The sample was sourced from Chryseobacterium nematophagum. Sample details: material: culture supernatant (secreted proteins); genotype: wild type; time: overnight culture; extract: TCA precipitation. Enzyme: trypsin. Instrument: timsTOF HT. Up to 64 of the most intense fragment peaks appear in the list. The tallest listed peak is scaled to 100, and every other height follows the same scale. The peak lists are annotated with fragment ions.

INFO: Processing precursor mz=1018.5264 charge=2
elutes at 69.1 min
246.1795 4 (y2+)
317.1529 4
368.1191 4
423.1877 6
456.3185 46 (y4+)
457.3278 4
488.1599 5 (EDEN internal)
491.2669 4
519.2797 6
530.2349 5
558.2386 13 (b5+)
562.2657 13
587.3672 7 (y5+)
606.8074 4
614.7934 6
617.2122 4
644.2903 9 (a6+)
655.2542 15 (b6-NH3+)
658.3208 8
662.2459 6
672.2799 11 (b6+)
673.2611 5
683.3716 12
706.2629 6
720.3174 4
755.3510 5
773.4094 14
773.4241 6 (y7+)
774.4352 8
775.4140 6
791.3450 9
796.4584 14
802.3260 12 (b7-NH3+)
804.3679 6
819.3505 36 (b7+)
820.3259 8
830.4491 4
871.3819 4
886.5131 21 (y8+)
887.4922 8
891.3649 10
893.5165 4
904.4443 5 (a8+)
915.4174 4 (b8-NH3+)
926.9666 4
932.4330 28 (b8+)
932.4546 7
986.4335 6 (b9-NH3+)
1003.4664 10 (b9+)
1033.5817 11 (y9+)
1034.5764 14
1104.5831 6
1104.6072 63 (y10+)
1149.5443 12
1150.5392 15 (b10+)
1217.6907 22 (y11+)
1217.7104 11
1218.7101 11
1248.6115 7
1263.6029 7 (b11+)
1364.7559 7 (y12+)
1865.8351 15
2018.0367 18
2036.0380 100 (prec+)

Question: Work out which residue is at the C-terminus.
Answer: K, that is, lysine.

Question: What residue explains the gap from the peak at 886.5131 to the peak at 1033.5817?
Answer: Gap of 147.0686 observed, consistent with residue mass 147.0684 for phenylalanine (F).

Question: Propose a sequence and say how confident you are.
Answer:
* IAEDENFIAFLDAMPLVK (prob. 0.99)

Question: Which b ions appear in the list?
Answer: b5, b6, b7, b8, b9, b10 and b11.

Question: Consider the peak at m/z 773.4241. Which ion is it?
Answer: That peak, m/z 773.4241, is y7+: the last 7 residues (DAMPLVK), charge 1+.

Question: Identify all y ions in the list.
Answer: y2, y4, y5, y7, y8, y9, y10, y11 and y12.

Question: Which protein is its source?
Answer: HIT family protein (D1632_04690, A0A3M7LCQ4), residues 18 to 35 (not unique: other genes encoding it, 1).